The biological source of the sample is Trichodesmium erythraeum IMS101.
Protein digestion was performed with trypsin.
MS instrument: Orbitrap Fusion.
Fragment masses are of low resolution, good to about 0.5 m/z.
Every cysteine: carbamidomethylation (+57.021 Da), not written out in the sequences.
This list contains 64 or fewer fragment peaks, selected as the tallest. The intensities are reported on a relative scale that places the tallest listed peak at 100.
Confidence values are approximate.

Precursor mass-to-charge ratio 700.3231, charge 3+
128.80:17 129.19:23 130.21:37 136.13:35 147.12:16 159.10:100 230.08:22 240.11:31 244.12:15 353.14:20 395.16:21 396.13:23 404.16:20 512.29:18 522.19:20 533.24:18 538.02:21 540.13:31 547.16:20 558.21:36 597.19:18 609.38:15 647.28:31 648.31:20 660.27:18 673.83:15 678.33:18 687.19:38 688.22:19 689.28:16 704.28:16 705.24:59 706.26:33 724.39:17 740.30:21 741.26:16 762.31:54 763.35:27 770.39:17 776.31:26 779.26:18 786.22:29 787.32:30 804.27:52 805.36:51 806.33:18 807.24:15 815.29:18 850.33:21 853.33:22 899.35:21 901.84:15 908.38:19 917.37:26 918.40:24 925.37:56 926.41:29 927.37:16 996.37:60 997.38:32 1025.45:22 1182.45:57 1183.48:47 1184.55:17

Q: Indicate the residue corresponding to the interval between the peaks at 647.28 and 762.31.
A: For a gap of 115.03, the match is aspartate (D), with residue mass 115.03.

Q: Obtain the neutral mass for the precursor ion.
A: By the relation M = (m/z − 1.00728) × 3, M is 2097.947 Da.

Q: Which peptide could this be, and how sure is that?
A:
#1 EQHYM[Oxidation]VIWAYDNEKEK 99%

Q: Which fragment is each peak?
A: y1 = 147.12, y3 = 404.16, y4 = 533.24, y5 = 647.28, y6 = 762.31, y7 = 925.37, y8 = 996.37, y9 = 1182.45, y13++ = 853.33, b3 = 395.16, b4 = 558.21, b5 = 705.24, b5++ = 353.14, b6 = 804.27, b7 = 917.37, y7-NH3 = 908.38, b4-H2O = 540.13, b5-H2O = 687.19, b6-H2O = 786.22, b7-H2O = 899.35, b10-H2O++ = 660.27, a2 = 230.08, a6 = 776.31, imm(Y) = 136.13, imm(W) = 159.10, b5 isotope = 706.26, y6 isotope = 763.35, y7 isotope = 926.41, y8 isotope = 997.38, y9 isotope = 1183.48

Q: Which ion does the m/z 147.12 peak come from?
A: The signal at m/z 147.12 corresponds to y1, namely the last residue (K), charge 1+.